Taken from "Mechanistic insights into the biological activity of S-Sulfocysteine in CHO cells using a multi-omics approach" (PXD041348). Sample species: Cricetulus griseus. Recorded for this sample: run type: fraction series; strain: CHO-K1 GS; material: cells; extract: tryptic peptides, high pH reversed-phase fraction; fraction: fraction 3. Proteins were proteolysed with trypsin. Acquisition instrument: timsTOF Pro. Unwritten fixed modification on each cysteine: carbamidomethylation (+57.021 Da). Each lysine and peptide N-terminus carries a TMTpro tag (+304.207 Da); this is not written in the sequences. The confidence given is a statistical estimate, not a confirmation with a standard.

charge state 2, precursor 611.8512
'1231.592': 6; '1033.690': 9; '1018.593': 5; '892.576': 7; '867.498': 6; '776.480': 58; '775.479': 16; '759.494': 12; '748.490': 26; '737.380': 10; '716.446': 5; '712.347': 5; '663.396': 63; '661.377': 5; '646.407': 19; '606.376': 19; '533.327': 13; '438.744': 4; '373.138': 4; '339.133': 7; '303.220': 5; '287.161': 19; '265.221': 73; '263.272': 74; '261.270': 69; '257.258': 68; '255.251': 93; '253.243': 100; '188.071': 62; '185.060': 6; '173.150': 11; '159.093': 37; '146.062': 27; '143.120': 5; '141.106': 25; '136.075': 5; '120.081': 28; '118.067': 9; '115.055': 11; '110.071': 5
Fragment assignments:
W immonium	159.093
b3	606.376
b4	663.396
a5	748.490
b5	776.480
b7	1018.593
Best candidate: TLSGLLEW
Match probability: 95%
Close rivals: nothing close
Mods: only the fixed ones; Precursor mass error: -4.2 ppm; Intensity explained: 20%; Cleavages seen: 4 of 7; Residues the ladder does not order: T1-S3, L6-E7